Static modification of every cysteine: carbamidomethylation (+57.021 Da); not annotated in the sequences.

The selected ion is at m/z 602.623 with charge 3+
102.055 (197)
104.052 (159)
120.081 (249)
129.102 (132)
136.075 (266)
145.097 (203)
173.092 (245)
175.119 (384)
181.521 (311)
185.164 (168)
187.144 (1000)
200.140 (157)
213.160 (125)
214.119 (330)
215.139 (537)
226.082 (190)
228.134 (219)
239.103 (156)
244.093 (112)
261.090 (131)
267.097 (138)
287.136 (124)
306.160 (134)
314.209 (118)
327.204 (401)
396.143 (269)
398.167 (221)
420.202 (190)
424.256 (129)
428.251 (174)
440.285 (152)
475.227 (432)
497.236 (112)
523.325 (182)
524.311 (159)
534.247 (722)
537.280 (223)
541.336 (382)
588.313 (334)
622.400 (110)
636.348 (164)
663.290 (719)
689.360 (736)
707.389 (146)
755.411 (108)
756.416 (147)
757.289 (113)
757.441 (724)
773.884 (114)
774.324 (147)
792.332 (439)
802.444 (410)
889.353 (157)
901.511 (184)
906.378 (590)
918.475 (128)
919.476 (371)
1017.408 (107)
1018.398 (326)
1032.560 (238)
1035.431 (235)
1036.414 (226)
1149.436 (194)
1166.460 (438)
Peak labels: {"175.119": "y_1", "306.160": "y_2", "420.202": "y_3", "534.247": "y_4", "663.290": "y_5", "792.332": "y_6", "906.378": "y_7", "1166.460": "y_9", "215.139": "b_2", "314.209": "b_3", "428.251": "b_4", "541.336": "b_5", "774.324": "y_6-H2O", "889.353": "y_7-NH3", "1017.408": "y_8-H2O", "1018.398": "y_8-NH3", "1149.436": "y_9-NH3", "523.325": "b_5-H2O", "524.311": "b_5-NH3", "187.144": "a_2", "185.164": "internal LV-CO", "200.140": "internal NL-CO", "213.160": "internal LV", "214.119": "internal VN", "226.082": "internal EN-H2O", "228.134": "internal NL", "244.093": "internal EN", "261.090": "internal ME", "327.204": "internal LVN", "440.285": "internal LVNL", "102.055": "imm. E", "104.052": "imm. M"}
Peptide call: TLVNLVMENEENNMR (99%)
Elemental formula: C73H124N22O27S2
Monoisotopic mass: 1804.8448 Da
Share of listed intensity explained: 55%
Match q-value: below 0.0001
Species: Toxoplasma gondii
Stretches of unproven order: T1-L2, M7-E8
Apparently also in the isolation window: HAVASAVAATGLPALVMAR, charge 3, m/z 602.67; its peaks: b_6 537.280, b_7 636.348, b_8 707.389, y_7 757.441

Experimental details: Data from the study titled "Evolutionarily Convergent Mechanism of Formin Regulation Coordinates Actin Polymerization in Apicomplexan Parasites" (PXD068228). The sample analysed here came from Toxoplasma gondii ME49. Sample conditions: strain: ME49; extract: in-gel tryptic digest. Digestion protease: trypsin. Acquired on Orbitrap Eclipse.